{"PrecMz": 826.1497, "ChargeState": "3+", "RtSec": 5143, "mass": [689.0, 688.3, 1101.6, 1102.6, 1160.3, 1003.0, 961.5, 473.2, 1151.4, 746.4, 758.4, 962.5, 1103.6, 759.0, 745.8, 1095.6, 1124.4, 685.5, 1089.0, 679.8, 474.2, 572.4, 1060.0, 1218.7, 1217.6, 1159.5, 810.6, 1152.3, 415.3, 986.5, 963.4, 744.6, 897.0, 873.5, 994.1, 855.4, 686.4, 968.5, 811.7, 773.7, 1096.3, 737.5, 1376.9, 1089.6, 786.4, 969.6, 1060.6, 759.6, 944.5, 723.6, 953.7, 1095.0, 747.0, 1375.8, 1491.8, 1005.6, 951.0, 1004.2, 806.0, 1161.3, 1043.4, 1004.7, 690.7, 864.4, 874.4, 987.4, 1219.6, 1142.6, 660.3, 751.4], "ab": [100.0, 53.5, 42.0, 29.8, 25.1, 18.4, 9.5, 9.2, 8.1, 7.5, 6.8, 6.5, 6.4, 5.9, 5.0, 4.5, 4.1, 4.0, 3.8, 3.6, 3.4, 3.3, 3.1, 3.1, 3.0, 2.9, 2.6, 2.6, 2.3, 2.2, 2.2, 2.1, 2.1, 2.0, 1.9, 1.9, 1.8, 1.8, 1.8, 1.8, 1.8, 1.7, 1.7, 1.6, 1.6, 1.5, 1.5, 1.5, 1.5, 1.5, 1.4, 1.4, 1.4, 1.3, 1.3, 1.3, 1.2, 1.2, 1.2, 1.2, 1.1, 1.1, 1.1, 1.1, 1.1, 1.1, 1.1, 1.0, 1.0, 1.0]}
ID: [TMT6plex]-AGDVITSLN[Deamidated]GK[TMT6plex]PISSFAALR
Confidence: 98%
Mods: a TMT 6/10/11-plex tag on the N-terminus, deamidation on N9 and a TMT 6/10/11-plex tag on K11
Chemical formula: C105[13C]8H188N26[15N]2O33
Mass error: +6.9 ppm
Intensity explained: 47%
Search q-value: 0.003
Protein match: Periplasmic serine endoprotease DegP (degP, P0C0V1)
Position in protein: 332-351
Species: Escherichia coli
Observed mass: 2475.427 Da
Order not shown by the fragments: A1-D3, T6-L8, G10-K11, P12-A18
Annotated peaks: b(3) (473.2); b(3) M+1 (474.2); b(4) (572.4); b(5) (685.5); b(5) M+1 (686.4); y(11)²⁺ (688.3); y(12)²⁺ (746.4); y(15)²⁺ (897.0); y(9) (961.5); y(9) M+1 (962.5); b(8) (986.5); b(8) M+1 (987.4); y(17)²⁺ (1003.0); b(18)²⁺ (1095.6); b(9) (1101.6); b(9) M+1 (1102.6); b(19)²⁺ (1151.4); y(11) (1375.8)

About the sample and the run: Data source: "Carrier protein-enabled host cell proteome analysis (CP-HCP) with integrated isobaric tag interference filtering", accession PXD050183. organism=Escherichia coli. Recorded for this sample: strain: DH5-alpha; material: cell lysate digest; medium: LB broth. Peptides were generated by digestion with trypsin. Fragmentation was carried out by CID, with Orbitrap Fusion as the instrument. Low-resolution MS/MS; allow 0.5 m/z on fragment masses.